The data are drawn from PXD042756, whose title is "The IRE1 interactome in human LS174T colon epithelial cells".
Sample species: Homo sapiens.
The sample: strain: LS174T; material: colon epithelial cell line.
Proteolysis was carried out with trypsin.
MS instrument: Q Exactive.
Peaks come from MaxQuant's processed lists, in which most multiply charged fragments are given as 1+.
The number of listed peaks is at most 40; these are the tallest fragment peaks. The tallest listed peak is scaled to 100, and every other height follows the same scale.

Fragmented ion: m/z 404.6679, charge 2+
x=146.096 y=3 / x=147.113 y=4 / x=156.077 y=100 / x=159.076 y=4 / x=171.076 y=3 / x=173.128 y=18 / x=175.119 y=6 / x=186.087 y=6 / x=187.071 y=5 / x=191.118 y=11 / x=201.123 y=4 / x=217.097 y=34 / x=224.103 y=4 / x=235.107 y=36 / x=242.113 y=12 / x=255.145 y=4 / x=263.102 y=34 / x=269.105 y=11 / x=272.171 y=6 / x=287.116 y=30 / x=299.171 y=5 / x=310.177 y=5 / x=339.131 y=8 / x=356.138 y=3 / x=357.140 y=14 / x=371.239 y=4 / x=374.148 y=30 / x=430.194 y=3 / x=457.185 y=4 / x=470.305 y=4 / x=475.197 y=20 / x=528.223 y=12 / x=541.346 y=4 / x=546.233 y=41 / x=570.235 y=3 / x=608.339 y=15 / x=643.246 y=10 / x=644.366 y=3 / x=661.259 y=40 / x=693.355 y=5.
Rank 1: FDATSMH
Assignment confidence: 99%
Chemical formula: C34H49N9O12S | Calculated monoisotopic mass: 807.3221 Da | Intensity explained: 67% | Backbone bonds with an ion: 6 of 6 | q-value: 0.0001 | Source protein: Villin-1 (VIL1, P09327) | Position in protein: 375-381 | Organism: Homo sapiens
Marked peaks: 156.08 [y1]; 287.12 [y2]; 374.15 [y3]; 475.20 [y4]; 546.23 [y5]; 661.26 [y6]; 263.10 [b2]; 269.11 [y2-H2O]; 356.14 [y3-H2O]; 457.19 [y4-H2O]; 528.22 [y5-H2O]; 643.25 [y6-H2O]; 235.11 [a2]; 159.08 [internal DA-CO]; 187.07 [internal DA]